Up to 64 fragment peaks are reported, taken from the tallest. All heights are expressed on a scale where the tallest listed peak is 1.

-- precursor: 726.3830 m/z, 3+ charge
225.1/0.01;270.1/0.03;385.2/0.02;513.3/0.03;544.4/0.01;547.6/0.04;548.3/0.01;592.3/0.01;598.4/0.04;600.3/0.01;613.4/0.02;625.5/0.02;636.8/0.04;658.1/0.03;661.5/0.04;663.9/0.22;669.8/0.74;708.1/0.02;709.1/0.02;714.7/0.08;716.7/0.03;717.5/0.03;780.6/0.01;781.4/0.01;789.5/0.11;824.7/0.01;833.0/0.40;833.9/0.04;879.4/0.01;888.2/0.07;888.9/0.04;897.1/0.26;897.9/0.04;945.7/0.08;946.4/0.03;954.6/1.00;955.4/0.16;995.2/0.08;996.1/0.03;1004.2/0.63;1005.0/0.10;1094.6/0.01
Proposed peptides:
1) GIVDQSQQAYQEAFEISK[Label:2H(4)]K[Label:2H(4)] 0.90
Mass error: +0.9 ppm; Share of listed intensity explained: 80%; Bond coverage: 6 of 18; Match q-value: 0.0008; Neutral mass: 2176.127 Da; Stretches of unproven order: G1-I2, A9-K19
Fragment annotation:
m/z 270.1: b3
m/z 385.2: b4
m/z 513.3: b5
m/z 598.4: y15+++
m/z 600.3: b6
m/z 636.8: y16+++
m/z 661.5: y11++
m/z 663.9: y17-H2O+++
m/z 669.8: y17+++
m/z 789.5: y13++
m/z 833.0: y14++
m/z 897.1: y15++
m/z 945.7: y16-H2O++
m/z 954.6: y16++
m/z 995.2: y17-H2O++
m/z 1004.2: y17++

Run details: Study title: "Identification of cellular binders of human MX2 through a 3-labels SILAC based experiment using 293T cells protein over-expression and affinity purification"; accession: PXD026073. Source organism: Homo sapiens. The sample: strain: 293T; material: cell lysate; extract: streptavidin affinity purification. The proteins were cleaved with trypsin. MS used: LTQ Orbitrap Velos. Fragment tolerance: 0.5 m/z.